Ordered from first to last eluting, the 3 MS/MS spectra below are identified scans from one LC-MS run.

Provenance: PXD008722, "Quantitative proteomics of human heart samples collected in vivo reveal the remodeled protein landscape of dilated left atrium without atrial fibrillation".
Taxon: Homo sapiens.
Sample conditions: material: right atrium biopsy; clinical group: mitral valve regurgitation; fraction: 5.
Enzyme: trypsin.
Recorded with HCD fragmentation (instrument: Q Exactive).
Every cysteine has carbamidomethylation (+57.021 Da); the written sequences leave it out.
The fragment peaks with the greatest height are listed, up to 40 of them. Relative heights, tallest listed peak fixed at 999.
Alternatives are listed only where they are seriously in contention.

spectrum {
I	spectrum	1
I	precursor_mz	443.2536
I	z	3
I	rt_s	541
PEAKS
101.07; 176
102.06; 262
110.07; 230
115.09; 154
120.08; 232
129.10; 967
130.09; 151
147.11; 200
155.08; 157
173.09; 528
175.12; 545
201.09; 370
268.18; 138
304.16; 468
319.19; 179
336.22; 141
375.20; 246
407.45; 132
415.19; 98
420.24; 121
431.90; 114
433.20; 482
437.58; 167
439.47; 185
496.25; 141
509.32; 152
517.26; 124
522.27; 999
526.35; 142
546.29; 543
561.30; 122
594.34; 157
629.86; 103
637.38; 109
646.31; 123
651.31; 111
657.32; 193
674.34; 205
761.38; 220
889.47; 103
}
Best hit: KRLQQQLEER
P(correct): 99%
Bonds covered: 6 of 9 | Taxon: Homo sapiens | Measured neutral mass: 1326.739 Da
Explained peaks: 101.07 = imm(Q); 102.06 = imm(E); 175.12 = y1; 268.18 = b2-NH3; 304.16 = y2; 319.19 = b5-NH3^2+; 415.19 = y3-H2O; 433.20 = y3; 437.58 = parent-NH3^3+; 509.32 = b4-NH3; 526.35 = b4; 546.29 = y4; 637.38 = b5-NH3; 657.32 = y5-NH3; 674.34 = y5

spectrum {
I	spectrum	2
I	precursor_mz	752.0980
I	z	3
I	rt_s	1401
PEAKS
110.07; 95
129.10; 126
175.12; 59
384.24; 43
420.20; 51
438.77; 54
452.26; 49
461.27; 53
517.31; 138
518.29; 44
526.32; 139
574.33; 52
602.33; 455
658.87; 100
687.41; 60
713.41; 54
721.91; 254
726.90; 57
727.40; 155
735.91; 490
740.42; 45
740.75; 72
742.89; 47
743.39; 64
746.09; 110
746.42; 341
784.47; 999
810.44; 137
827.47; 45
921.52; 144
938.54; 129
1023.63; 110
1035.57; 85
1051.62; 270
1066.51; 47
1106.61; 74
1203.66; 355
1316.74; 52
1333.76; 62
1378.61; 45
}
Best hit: QVRPVTEKLPANHPLLTGQR
P(correct): 99%
Bonds covered: 11 of 19 | Taxon: Homo sapiens | Measured neutral mass: 2253.272 Da
Explained peaks: 110.07 = imm(H); 175.12 = y1; 384.24 = b3; 420.20 = internal PANH; 452.26 = y8-H2O^2+; 461.27 = y8^2+; 517.31 = b9-H2O^2+; 518.29 = y9^2+; 526.32 = b9^2+; 574.33 = y5; 602.33 = y11^2+; 658.87 = y12^2+; 687.41 = y6; 726.90 = b13-H2O^2+; 727.40 = b13-NH3^2+; 735.91 = b13^2+; 746.09 = parent-H2O^3+; 746.42 = parent-NH3^3+; 784.47 = y7; 810.44 = b7; 921.52 = y8; 938.54 = b8; 1023.63 = a9; 1035.57 = y9; 1051.62 = b9; 1106.61 = y10; 1203.66 = y11; 1316.74 = y12; 1333.76 = b12

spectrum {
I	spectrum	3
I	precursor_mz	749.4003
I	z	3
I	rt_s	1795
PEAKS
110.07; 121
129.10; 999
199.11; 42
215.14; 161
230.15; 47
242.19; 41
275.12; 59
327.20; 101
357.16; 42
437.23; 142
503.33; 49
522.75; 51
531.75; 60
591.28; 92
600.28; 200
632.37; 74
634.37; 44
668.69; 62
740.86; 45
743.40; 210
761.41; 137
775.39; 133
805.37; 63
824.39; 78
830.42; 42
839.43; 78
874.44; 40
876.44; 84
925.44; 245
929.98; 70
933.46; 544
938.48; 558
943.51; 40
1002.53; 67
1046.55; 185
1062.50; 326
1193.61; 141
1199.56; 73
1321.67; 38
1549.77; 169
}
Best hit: ELKPTKPMQFLGDEETVRK
P(correct): 99%
Bonds covered: 12 of 18 | Taxon: Homo sapiens | Measured neutral mass: 2245.179 Da
Explained peaks: 129.10 = y1-H2O; 199.11 = internal PT; 215.14 = a2; 230.15 = internal TK; 242.19 = internal LK; 327.20 = internal KPT; 357.16 = internal PMQ; 503.33 = y4; 632.37 = y5; 668.69 = y17^3+; 743.40 = b13^2+; 761.41 = y6; 775.39 = y13^2+; 830.42 = y14-H2O^2+; 839.43 = y14^2+; 876.44 = y7; 929.98 = y16-NH3^2+; 933.46 = y8; 938.48 = y16^2+; 1002.53 = y17^2+; 1046.55 = y9; 1193.61 = y10; 1321.67 = y11; 1549.77 = y13